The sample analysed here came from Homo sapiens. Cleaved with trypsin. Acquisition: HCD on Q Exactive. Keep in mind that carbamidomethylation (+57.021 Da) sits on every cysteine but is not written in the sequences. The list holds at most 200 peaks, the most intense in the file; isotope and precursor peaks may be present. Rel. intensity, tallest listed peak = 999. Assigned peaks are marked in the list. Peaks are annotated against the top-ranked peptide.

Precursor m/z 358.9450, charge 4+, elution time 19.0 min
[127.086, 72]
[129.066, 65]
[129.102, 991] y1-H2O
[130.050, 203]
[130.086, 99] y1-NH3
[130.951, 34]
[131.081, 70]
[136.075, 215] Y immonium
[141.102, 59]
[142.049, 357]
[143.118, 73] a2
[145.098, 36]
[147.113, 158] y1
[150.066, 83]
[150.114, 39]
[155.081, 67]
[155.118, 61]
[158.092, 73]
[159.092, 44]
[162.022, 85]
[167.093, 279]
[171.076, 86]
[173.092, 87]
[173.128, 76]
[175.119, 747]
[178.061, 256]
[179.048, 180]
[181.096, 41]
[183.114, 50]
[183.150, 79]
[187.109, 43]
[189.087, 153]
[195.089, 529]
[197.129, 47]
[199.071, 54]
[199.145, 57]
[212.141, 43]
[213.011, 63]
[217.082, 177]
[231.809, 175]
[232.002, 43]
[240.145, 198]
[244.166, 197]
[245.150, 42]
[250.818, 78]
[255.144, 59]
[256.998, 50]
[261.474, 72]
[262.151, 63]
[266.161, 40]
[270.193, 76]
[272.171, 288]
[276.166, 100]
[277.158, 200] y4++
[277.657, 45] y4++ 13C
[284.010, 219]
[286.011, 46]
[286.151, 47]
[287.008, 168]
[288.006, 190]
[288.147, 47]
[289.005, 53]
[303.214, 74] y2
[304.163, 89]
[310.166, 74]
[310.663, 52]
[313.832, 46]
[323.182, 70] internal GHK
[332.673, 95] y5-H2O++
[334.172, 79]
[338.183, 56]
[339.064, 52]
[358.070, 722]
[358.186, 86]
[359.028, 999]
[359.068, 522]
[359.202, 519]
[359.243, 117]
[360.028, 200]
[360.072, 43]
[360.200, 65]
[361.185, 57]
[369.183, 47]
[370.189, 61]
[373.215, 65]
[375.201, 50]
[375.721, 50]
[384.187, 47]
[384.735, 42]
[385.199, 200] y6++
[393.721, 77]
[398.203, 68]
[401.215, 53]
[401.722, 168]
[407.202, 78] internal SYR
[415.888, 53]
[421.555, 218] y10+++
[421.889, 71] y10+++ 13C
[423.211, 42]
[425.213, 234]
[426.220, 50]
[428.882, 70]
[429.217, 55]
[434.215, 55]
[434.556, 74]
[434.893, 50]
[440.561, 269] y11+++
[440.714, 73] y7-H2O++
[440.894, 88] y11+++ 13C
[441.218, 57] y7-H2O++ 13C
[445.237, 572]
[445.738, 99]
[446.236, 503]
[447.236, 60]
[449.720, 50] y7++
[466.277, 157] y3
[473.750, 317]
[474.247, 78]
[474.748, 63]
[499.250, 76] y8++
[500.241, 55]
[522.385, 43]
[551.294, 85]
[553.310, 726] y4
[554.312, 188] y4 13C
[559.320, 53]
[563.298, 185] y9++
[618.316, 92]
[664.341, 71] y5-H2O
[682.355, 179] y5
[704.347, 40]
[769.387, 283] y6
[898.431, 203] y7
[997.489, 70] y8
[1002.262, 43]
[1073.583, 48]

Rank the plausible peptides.
IGHKVESESYRK (0.99)